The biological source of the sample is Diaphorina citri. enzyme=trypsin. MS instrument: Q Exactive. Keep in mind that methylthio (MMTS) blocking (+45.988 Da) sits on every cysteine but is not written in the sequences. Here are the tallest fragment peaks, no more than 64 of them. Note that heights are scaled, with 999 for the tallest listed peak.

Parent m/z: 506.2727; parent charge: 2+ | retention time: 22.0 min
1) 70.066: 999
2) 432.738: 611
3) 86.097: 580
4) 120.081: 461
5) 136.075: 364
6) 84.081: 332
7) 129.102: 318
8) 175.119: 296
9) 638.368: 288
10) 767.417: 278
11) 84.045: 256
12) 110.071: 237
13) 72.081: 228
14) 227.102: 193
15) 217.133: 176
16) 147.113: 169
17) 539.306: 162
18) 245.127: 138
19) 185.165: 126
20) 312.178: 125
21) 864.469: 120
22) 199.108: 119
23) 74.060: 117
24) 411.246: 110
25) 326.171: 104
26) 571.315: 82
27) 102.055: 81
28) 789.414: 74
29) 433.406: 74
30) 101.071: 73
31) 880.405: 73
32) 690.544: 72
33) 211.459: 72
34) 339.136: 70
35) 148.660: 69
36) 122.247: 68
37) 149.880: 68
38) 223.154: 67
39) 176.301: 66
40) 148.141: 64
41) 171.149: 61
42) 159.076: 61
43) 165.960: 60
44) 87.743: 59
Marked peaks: 175.119 [y1] | 312.178 [y2] | 411.246 [y3] | 539.306 [y4] | 638.368 [y5] | 767.417 [y6] | 864.469 [y7] | 432.738 [y7++] | 245.127 [b2] | 217.133 [a2] | 199.108 [internal PE-CO] | 227.102 [internal PE] | 326.171 [internal PEV] | 70.066 [P immonium] | 72.081 [V immonium] | 84.045 [E-H2O immonium] | 101.071 [Q immonium] | 102.055 [E immonium] | 110.071 [H immonium] | 120.081 [F immonium]
Likeliest peptide: FPEVQVHR
Probability correct: 99%
Alternatives: nothing close
Modifications: none | Precursor mass error: +1.1 ppm | Bond coverage: 7 of 7 | Measured neutral mass: 1010.531 Da | Stretches of unproven order: none